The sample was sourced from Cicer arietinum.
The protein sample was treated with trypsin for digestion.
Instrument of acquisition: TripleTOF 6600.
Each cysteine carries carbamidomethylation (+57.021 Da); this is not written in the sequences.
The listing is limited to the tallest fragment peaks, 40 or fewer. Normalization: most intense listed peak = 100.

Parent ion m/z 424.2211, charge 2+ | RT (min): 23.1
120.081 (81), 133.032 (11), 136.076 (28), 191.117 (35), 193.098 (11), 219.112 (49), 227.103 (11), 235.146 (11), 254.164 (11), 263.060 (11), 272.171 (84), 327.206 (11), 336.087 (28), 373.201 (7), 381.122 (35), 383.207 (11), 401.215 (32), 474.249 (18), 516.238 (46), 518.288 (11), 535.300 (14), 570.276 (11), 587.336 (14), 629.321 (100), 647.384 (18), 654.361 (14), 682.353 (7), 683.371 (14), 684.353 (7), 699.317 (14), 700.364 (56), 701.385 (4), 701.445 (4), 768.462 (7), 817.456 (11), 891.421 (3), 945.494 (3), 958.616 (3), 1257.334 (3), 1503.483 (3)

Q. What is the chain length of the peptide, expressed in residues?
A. The peptide is 7 residues long.

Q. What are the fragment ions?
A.
272.171 y2
401.215 y3
516.238 y4
629.321 y5
700.364 y6
219.112 b2
383.207 y3-H2O
682.353 y6-H2O
191.117 a2
227.103 int(EP)
120.081 imm F

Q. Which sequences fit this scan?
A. FALDEPR
Probability: 0.90

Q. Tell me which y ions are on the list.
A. y2, y3, y4, y5 and y6.

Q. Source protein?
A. Acetolactate synthase (LOC101513951, A0A1S3E0W9), residues 77 to 83.

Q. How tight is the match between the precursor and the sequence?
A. A theoretical m/z of 424.2191 puts the error at +4.8 ppm.